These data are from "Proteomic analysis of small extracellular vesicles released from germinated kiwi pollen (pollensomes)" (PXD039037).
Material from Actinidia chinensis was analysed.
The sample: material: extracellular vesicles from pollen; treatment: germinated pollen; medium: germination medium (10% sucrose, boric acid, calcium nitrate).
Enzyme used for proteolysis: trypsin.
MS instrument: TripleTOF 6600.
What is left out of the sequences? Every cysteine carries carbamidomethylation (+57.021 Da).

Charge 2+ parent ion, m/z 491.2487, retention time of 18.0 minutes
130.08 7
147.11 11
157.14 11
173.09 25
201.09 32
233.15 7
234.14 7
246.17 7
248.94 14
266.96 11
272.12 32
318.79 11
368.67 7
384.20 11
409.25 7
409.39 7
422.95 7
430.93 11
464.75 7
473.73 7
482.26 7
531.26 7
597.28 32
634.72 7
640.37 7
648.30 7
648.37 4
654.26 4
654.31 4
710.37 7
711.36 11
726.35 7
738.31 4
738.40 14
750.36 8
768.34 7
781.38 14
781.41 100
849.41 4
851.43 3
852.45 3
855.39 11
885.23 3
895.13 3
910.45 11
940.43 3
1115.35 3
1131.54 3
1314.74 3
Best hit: AEAIYAESK
Estimated confidence: 99%
Modified residues: none
Molecular formula: C43H68N10O16
Precursor neutral mass: 980.483 Da
Peak identities: 781.41 = y7 | 201.09 = b2 | 272.12 = b3 | 597.28 = y5 | 173.09 = a2 | 147.11 = y1 | 910.45 = y8 | 130.08 = y1-NH3 | 234.14 = y2 | 710.37 = y6